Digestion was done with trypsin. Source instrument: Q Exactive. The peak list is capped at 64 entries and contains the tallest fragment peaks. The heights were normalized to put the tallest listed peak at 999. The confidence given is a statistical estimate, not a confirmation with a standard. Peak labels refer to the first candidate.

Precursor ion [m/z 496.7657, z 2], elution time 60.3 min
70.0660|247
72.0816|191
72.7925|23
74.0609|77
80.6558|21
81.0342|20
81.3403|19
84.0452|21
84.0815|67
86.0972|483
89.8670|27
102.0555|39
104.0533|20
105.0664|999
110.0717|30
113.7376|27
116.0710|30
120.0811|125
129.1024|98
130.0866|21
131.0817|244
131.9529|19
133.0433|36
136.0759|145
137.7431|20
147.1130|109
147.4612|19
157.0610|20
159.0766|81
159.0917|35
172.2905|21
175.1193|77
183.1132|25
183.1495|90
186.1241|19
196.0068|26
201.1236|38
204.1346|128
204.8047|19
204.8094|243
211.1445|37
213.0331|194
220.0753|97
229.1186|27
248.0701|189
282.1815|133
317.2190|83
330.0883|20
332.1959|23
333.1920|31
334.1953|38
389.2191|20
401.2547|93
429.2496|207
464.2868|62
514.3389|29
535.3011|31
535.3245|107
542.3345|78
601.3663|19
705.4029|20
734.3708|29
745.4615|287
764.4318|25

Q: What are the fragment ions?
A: imm. L/I = 86.0972, y7 = 745.4615, imm. P = 70.0660, internal PIAF = 429.2496, b2 = 248.0701, internal PIA = 282.1815, y2 = 204.1346, imm. F = 120.0811, y1 = 147.1130, y5 = 535.3245, y1-H2O = 129.1024, a2 = 220.0753, y3 = 317.2190, internal PIAFI = 542.3345, imm. K-NH3 = 84.0815, y4 = 464.2868, imm. C(cam) = 133.0433, internal IAF = 332.1959, y1-NH3 = 130.0866, internal AFIG = 389.2191, y2-H2O = 186.1241

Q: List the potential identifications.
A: SC[Carbamidomethyl]PIAFIGK
Reliability: 99%

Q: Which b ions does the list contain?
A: b2.